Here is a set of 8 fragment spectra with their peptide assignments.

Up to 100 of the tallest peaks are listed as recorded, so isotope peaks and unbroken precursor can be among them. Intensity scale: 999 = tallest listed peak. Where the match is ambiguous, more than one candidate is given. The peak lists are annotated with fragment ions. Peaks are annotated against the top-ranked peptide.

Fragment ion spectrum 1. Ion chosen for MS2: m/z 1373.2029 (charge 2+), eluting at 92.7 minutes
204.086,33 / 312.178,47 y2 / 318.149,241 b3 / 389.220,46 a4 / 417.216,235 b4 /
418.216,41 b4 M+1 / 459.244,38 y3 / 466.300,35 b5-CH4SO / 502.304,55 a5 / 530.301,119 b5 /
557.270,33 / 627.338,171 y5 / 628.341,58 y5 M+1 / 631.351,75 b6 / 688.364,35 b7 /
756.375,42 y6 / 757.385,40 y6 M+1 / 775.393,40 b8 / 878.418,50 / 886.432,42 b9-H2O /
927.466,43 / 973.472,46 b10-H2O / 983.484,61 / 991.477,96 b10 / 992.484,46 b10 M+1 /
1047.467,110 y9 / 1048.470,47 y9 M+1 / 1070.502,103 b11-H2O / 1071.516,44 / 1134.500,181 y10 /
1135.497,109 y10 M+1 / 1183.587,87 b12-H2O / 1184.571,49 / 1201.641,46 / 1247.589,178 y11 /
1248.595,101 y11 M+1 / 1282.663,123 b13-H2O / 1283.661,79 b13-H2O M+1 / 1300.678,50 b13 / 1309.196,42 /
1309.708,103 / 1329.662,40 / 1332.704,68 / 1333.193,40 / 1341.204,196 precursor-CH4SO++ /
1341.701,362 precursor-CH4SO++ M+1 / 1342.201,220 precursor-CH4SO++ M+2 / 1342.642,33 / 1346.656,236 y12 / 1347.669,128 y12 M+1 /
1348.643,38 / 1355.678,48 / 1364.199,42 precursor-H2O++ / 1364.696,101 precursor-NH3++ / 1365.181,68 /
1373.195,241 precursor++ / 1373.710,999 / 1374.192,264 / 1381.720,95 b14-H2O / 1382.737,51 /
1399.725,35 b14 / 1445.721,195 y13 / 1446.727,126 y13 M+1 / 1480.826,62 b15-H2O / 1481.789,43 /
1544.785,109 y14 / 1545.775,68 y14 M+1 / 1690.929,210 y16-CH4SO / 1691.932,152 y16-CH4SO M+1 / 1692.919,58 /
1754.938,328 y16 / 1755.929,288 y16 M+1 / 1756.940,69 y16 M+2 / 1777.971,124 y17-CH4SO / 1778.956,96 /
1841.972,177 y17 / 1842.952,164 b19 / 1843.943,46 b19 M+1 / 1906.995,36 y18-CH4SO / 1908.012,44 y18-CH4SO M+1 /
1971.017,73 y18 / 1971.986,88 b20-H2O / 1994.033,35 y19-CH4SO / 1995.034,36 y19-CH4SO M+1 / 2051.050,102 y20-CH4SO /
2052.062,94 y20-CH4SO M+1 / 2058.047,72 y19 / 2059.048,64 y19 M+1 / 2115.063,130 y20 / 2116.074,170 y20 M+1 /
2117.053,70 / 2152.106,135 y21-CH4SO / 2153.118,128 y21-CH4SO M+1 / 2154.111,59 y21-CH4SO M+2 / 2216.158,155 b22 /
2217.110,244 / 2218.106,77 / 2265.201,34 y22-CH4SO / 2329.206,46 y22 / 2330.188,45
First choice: GLM[Oxidation]VITGSESPIVVVLSGSM[Oxidation]EPAFHR [99%]

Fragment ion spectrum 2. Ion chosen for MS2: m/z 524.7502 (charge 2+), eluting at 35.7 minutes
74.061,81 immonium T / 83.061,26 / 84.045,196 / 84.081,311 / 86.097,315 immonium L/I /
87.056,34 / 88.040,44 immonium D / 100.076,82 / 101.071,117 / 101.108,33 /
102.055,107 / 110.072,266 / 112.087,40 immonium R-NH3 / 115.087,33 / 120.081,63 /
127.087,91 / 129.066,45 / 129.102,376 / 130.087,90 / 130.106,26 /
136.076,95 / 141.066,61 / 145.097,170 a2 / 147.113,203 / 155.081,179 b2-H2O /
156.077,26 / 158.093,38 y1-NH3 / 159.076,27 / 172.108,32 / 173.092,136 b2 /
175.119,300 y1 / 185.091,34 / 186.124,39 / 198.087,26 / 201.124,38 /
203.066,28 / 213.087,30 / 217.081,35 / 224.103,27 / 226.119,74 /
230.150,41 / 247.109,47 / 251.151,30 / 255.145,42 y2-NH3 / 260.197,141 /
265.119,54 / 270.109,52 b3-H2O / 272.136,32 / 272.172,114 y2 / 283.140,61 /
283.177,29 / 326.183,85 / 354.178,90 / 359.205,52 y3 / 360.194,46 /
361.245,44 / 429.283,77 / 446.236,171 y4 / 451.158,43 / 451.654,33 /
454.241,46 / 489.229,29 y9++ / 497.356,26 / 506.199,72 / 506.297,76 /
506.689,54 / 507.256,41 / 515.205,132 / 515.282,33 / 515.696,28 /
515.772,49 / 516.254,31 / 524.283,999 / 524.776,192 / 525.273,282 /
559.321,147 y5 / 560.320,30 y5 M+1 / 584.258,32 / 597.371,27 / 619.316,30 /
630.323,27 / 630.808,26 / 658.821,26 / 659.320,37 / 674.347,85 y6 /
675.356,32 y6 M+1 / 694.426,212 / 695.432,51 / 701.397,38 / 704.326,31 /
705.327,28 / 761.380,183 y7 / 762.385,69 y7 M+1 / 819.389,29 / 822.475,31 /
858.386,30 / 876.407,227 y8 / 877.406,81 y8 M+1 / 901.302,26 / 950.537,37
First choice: ATDSDLSSPR [99%]

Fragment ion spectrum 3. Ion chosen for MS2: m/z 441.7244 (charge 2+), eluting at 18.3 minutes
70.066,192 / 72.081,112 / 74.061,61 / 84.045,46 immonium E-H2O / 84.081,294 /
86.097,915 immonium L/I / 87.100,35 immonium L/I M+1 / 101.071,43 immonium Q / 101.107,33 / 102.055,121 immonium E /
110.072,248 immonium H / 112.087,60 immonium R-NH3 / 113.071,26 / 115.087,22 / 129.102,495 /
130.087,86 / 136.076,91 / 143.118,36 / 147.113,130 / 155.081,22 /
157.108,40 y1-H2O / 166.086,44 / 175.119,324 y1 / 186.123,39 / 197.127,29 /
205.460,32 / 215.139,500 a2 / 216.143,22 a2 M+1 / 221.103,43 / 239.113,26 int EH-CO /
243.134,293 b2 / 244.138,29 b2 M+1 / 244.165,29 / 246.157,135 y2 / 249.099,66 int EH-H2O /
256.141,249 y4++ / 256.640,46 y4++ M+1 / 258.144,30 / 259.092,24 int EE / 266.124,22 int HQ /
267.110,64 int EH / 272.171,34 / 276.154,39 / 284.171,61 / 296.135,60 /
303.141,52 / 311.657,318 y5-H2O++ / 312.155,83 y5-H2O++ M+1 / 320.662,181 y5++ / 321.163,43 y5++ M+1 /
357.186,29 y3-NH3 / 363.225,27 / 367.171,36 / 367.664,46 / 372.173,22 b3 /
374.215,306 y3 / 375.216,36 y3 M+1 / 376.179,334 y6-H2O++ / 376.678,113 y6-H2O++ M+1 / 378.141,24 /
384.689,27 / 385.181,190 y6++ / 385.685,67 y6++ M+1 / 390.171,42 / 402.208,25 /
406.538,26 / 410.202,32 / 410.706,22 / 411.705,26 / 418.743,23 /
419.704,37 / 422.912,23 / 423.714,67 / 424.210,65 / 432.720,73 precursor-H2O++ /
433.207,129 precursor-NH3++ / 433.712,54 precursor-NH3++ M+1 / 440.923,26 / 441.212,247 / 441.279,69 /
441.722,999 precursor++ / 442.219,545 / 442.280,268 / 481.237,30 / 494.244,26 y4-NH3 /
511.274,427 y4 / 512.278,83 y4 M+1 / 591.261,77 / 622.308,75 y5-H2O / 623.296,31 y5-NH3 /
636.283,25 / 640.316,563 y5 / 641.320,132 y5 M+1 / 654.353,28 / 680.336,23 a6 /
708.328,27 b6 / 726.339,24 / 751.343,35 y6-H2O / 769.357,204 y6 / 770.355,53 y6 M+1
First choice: LEEHQAR [99%]

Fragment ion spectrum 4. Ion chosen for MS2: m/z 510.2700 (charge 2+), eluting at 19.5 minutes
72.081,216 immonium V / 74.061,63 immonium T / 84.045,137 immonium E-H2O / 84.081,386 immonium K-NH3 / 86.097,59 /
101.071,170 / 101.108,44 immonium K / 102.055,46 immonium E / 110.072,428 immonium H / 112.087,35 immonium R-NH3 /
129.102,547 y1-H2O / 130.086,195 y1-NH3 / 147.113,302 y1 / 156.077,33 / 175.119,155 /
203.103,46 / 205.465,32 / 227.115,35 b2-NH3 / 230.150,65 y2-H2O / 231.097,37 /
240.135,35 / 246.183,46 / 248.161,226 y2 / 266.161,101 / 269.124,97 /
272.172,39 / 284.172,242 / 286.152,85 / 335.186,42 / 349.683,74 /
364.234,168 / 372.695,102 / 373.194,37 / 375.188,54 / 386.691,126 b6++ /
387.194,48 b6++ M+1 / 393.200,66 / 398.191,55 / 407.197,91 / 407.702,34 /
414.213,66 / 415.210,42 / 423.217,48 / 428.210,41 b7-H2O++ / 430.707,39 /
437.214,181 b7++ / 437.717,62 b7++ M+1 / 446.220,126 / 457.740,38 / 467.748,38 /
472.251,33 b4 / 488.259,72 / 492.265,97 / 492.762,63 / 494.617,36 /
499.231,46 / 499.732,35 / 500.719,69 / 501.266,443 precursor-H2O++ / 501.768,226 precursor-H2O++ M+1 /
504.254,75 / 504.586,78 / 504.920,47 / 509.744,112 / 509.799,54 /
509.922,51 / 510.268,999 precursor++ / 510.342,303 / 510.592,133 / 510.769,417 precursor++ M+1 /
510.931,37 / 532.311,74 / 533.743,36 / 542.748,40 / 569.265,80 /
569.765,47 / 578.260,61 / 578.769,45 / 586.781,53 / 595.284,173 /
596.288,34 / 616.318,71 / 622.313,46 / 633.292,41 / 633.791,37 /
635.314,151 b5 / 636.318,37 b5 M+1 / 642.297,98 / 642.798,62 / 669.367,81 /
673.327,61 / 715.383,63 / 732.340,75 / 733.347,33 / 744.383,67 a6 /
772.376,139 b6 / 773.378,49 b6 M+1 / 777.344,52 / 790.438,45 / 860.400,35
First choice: SREVYHTK [90%]

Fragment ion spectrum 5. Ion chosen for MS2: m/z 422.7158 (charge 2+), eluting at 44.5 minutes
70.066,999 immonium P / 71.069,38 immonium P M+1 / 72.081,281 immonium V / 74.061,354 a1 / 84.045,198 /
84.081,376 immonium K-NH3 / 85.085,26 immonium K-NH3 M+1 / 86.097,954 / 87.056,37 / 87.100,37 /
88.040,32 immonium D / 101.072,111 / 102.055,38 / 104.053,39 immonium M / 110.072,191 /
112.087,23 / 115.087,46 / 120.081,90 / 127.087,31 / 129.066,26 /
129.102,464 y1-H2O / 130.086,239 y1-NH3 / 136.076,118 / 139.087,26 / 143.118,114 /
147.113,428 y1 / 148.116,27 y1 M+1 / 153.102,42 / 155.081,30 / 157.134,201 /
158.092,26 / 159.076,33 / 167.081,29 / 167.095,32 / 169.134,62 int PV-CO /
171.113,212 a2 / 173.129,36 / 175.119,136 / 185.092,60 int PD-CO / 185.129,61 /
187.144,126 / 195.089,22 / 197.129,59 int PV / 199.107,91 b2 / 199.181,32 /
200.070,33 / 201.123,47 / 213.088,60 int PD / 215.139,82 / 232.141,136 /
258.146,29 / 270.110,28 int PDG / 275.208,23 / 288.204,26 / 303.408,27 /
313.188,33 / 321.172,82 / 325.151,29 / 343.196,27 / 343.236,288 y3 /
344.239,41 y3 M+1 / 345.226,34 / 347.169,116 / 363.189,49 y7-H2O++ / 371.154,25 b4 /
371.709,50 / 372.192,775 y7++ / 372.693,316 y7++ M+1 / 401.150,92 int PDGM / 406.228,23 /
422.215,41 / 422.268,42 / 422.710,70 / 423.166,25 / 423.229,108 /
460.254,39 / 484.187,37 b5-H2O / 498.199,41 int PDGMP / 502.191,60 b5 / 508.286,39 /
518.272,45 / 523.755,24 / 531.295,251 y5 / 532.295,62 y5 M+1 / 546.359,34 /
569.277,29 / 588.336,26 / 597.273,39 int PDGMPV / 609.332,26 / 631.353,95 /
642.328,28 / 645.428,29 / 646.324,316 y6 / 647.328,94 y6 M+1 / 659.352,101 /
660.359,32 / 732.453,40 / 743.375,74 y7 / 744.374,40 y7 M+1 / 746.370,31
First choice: TPDGMPVK [99%]

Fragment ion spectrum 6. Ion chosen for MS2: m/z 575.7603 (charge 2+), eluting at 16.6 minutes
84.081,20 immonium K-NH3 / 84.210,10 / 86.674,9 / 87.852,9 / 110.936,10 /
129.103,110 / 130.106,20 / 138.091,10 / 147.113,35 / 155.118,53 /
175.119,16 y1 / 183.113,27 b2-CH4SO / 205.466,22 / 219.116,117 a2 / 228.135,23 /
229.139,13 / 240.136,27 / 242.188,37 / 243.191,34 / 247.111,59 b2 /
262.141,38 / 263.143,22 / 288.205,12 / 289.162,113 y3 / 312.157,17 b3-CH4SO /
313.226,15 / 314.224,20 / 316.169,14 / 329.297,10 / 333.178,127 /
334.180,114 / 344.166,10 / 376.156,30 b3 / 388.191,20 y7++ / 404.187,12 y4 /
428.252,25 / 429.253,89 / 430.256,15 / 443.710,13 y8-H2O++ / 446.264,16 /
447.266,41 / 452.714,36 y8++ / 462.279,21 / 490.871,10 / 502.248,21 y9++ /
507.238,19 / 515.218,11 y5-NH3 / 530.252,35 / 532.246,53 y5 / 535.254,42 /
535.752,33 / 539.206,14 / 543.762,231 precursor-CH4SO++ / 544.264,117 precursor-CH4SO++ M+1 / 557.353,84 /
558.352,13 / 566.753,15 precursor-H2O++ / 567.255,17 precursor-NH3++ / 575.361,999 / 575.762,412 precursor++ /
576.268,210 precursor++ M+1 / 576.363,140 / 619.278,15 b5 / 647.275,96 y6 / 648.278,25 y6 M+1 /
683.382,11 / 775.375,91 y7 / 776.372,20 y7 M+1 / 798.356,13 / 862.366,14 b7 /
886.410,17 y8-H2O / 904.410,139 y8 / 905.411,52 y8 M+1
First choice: M[Oxidation]VEKDQDGGR [99%]

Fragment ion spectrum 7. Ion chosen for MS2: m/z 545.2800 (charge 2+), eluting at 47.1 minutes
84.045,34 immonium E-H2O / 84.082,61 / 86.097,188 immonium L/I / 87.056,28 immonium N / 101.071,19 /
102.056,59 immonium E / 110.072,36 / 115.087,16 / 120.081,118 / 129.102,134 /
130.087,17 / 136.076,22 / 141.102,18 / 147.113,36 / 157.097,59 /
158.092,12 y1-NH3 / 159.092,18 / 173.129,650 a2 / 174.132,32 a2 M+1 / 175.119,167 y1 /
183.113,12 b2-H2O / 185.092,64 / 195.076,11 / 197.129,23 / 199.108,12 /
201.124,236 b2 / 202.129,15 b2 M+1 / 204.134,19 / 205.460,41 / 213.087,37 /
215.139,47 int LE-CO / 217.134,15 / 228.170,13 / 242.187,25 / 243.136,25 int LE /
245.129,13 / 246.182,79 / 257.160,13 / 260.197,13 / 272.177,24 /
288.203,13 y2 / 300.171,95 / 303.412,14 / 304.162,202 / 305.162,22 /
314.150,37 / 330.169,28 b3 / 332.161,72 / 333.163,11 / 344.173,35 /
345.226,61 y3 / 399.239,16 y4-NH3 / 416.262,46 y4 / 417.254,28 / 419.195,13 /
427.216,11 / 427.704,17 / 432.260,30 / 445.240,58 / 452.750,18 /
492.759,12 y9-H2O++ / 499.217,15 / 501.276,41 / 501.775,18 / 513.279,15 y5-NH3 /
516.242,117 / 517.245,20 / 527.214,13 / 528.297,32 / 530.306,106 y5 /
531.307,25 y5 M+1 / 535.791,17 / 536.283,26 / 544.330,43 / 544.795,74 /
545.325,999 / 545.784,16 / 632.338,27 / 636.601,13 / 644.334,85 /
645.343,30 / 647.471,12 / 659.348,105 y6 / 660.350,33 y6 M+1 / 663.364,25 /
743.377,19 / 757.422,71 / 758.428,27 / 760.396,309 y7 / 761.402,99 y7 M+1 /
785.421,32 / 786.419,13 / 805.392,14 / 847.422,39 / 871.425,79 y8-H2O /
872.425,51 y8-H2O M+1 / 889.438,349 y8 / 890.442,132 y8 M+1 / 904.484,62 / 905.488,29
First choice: SLETENAGLR [99%]

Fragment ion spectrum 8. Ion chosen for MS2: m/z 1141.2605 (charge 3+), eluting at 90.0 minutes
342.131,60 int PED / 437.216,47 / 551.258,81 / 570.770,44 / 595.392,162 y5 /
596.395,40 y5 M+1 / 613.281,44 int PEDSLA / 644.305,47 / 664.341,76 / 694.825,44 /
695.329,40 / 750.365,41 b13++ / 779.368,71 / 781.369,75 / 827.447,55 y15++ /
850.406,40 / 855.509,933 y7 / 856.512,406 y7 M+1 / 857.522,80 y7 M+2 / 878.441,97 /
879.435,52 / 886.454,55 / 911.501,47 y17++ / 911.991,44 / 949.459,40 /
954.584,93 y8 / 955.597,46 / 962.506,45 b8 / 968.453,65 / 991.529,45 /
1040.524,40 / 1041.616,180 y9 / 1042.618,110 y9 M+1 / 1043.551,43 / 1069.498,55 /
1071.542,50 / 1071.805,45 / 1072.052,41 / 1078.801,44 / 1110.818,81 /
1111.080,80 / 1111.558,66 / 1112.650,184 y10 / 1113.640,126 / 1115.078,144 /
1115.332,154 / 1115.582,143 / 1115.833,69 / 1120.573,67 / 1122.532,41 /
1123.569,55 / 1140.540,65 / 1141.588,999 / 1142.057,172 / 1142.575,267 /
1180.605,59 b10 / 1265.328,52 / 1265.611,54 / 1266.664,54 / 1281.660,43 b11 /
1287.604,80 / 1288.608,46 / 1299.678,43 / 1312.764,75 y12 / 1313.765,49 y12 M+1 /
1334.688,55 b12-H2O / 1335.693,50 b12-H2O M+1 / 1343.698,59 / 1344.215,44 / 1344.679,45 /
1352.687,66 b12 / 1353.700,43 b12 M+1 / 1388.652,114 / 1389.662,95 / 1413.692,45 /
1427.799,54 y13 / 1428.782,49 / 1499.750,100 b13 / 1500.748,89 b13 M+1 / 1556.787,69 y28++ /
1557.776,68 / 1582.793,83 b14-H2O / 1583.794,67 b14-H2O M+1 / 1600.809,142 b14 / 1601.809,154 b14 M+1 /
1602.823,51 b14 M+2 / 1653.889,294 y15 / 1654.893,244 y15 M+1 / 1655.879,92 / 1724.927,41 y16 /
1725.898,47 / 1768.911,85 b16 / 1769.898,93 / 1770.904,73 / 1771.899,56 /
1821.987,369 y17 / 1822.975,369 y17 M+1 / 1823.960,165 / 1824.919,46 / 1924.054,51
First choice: LVPKHEEEAFTAFTPAPEDSLASVPYPPLLR [99%]

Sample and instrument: Sample from Homo sapiens. The study examines how H3.3K27M oncohistones drive CREB5/ID1 expression to sustain stem-like states in diffuse intrinsic pontine glioma (DIPG) cells, and how CREB5 works with the chromatin remodeler BRG1. This dataset is an anti-Flag immunoprecipitation mass spectrometry experiment in DIPG cells, comparing a Flag-tagged bait with an empty vector control. The proteins were cleaved with trypsin. These are HCD spectra acquired on Q Exactive HF.